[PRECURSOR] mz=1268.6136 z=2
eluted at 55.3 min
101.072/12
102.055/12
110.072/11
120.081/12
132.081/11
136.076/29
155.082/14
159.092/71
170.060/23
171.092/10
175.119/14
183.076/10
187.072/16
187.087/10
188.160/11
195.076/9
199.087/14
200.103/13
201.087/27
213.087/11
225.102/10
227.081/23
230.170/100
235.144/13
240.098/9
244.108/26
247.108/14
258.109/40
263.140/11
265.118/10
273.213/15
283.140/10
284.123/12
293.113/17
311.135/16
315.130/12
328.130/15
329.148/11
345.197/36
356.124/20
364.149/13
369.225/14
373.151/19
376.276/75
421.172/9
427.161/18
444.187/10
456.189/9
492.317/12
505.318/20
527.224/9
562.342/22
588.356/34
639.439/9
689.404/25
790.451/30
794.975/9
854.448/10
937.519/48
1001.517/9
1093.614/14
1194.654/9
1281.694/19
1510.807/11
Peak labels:
  376.276 y(1)
  505.318 y(2)
  854.448 y(5)
  1001.517 y(6)
  244.108 b(2)
  373.151 b(3)
  444.187 b(4)
  588.356 y(3)-CH4SO
  689.404 y(4)-CH4SO
  790.451 y(5)-CH4SO
  937.519 y(6)-CH4SO
  1093.614 y(8)-CH4SO
  1194.654 y(9)-CH4SO
  1281.694 y(10)-CH4SO
  200.103 internal AGA
  240.098 internal GEA-H2O
  258.109 internal GEA
  315.130 internal GEAG
  329.148 internal EAGA
  364.149 internal AEY
  421.172 internal GAEY
  102.055 immonium E
  120.081 immonium F
  136.076 immonium Y
  159.092 immonium W
  230.170 whole tag
ID: WGEAGAEYVVESTGVFTTM(ox)EK(tmt) (85%); alternatively other (15%)
Modified residues: oxidation on M19 and a TMT 6/10/11-plex tag on K21
Chemical formula: C110[13C]4H171N24[15N]O38S
Monoisotopic mass: 2535.2042 Da
Matched intensity: 56%
Bond coverage: 7 of 20
Measured neutral mass: 2535.213 Da
Residues whose order the peaks leave open: W1-G2, G5-V15, T17-M19

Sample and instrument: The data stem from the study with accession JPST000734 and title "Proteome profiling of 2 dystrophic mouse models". The sample was prepared from Mus musculus. Experimental condition: strain: C57BL/6 background; material: tibialis anterior muscle; health: mixed: healthy and Duchenne muscular dystrophy models; time: 16 weeks of age; multiplexed genotypes: wild type, mdx, mdx52 (3 mice each); fraction: IEF fraction 20. The protease used was trypsin. These are HCD spectra acquired on Q Exactive.